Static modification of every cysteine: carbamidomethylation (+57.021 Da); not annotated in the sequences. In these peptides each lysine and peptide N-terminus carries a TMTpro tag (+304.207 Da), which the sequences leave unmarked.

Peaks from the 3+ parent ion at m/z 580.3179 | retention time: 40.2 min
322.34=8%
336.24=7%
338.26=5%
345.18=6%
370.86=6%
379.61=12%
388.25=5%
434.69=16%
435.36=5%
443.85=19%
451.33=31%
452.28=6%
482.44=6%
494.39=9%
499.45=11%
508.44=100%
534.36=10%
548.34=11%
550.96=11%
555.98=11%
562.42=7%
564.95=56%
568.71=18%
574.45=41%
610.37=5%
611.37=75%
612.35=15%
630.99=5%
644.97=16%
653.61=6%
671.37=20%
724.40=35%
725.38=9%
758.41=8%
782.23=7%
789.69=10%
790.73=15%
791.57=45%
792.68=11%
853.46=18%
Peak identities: 451.33 (y1), 611.37 (y2), 724.40 (y3), 853.46 (y4), 534.36 (b2), 671.37 (b3), 336.24 (b3²⁺), 758.41 (b4), 379.61 (b4²⁺), 443.85 (b5²⁺), 508.44 (b6²⁺), 564.95 (b7²⁺), 482.44 (y5-H2O²⁺), 370.86 (b4-H2O²⁺), 434.69 (b5-H2O²⁺), 499.45 (b6-H2O²⁺), 555.98 (b7-H2O²⁺), 644.97 (b8²⁺ or y8-H2O²⁺), 574.45 (prec-H2O³⁺), 452.28 (y1 isotope), 612.35 (y2 isotope), 725.38 (y3 isotope)
Suggested sequence: QTHSQELCK (99%)
Modifications: only the fixed ones | Precursor error: -0.6 ppm | Neutral mass: 1737.932 Da

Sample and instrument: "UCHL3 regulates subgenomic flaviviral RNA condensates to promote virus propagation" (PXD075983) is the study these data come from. The biological source of the sample is Homo sapiens. The protease used was trypsin. Spectra were recorded on Q Exactive HF using CID fragmentation. Fragment masses are of low resolution, good to about 0.5 m/z.